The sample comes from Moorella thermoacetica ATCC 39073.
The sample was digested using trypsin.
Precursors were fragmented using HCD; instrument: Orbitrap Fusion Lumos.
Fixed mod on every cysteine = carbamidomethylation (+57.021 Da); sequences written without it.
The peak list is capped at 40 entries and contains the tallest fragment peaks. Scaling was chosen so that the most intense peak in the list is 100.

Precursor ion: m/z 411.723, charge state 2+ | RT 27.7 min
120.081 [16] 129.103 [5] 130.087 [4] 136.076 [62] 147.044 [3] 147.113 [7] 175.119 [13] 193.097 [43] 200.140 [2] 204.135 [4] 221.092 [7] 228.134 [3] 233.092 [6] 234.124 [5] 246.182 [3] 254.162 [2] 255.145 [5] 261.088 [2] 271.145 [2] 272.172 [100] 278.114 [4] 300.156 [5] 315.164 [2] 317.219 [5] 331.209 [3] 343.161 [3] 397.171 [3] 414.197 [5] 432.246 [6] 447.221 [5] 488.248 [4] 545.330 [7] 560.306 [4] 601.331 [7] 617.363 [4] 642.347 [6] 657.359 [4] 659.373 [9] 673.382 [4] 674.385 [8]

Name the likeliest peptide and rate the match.
YNIDAVK [high, 99%]

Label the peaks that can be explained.
147.11 [y1], 246.18 [y2], 317.22 [y3], 432.25 [y4], 545.33 [y5], 659.37 [y6], 278.11 [b2], 129.10 [y1-H2O], 130.09 [y1-NH3], 642.35 [y6-NH3], 261.09 [b2-NH3], 300.16 [IDA internal], 343.16 [NID internal], 414.20 [NIDA internal], 136.08 [imm. Y]